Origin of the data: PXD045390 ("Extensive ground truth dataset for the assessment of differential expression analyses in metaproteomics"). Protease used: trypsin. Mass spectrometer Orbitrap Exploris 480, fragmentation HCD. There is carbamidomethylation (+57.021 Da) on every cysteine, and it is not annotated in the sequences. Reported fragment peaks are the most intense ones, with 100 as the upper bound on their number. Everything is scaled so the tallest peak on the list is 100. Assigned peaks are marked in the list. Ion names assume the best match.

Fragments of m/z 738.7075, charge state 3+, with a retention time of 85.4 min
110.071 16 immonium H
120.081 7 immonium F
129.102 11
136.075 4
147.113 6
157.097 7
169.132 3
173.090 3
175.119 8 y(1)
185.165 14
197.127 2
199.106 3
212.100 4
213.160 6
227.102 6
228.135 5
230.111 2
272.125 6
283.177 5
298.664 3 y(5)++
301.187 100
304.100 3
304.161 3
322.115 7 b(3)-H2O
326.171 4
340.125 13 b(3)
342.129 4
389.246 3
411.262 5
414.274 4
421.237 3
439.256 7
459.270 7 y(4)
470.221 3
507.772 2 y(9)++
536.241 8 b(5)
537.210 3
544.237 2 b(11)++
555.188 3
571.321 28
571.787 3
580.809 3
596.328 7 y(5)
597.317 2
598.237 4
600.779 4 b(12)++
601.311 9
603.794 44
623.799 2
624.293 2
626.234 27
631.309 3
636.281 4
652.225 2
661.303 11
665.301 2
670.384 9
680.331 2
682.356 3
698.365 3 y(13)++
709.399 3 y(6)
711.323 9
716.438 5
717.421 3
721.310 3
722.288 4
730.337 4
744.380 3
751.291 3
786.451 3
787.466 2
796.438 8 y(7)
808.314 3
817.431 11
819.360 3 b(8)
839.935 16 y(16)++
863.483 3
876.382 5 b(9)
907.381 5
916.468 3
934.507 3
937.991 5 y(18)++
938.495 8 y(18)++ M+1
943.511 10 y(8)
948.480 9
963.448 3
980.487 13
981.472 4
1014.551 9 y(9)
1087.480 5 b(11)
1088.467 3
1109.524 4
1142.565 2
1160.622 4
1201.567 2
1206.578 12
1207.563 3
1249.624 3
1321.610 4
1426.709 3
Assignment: DSHPVPADGPNLAFSLHGINR
Posterior probability: 0.99
Chemical formula: C97H148N30O30
Monoisotopic mass: 2213.0978 Da
Precursor mass error: +1.3 ppm
Share of listed intensity explained: 23%
Observed mass: 2213.101 Da
Likely also present: GVDPEYM[Oxidation]VPGLER/2 at m/z 739.35, with 157.097: b(2), 272.125: b(3), 304.161: y(2), 571.321: y(5), 670.384: y(6), 808.314: b(7), 907.381: b(8), 980.487: y(8), 1109.524: y(9), 1206.578: y(10), 1321.610: y(11)